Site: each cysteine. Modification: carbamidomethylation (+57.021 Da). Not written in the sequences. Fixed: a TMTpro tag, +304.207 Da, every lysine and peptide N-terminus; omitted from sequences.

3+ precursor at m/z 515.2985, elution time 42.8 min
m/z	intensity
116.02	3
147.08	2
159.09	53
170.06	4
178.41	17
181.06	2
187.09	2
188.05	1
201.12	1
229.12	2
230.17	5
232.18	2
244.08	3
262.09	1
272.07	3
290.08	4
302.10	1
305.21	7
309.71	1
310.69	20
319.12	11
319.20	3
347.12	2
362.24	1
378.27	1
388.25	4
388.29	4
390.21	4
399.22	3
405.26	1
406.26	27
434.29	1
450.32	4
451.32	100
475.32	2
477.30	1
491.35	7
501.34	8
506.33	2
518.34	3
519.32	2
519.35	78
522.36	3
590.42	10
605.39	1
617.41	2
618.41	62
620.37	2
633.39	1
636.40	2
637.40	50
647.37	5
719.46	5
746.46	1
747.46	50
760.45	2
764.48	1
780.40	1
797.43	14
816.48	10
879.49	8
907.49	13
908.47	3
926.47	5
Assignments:
- 451.32: y(1) +K
- 637.40: y(2) +W
- 319.20: y(2)^2
- 797.43: y(3) +C
- 399.22: y(3)^2
- 926.47: y(4) +E
- 406.26: b(1) +T
- 519.35: b(2) +L
- 618.41: b(3) +V
- 747.46: b(4) +E
- 907.49: b(5) +C
- 434.29: y(1)-NH3
- 620.37: y(2)-NH3
- 310.69: y(2)-NH3^2
- 780.40: y(3)-NH3
- 908.47: y(4)-H2O
- 501.34: b(2)-H2O
- 378.27: a(1)
- 491.35: a(2)
- 590.42: a(3)
- 719.46: a(4)
- 879.49: a(5)
- 201.12: internal-VE-CO
- 229.12: internal-VE
- 262.09: internal-EC-CO
- 272.07: internal-EC-H2O
- 290.08: internal-EC
- 319.12: internal-CW-CO
- 347.12: internal-CW
- 159.09: immonium W
- 305.21: tag ion
What it could be:
1. TLVECWK [99%]
Modifications: only the fixed ones | Calculated mass: 1542.8725 Da | Error: +0.7 ppm | Explained intensity: 85% | Protein match: DNA-dependent protein kinase catalytic subunit (PRKDC, P78527) | Order taken from the database: none

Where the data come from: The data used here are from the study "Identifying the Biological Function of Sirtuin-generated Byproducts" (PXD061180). This one is from Homo sapiens. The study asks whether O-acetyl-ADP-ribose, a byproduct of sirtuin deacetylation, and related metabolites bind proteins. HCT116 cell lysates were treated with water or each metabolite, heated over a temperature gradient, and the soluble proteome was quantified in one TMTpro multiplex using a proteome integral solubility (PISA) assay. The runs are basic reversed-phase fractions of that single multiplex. Experimental condition: strain: HCT116; material: cell lysate; extract: soluble fraction after 48-58 °C heat gradient; multiplexed treatments: water control, O-acetyl-ADP-ribose, ADP-ribose, nicotinamide, NAD, AMP (1 mM each). Enzymatic digestion was performed using trypsin. Run on Orbitrap Fusion Lumos, fragmented with HCD.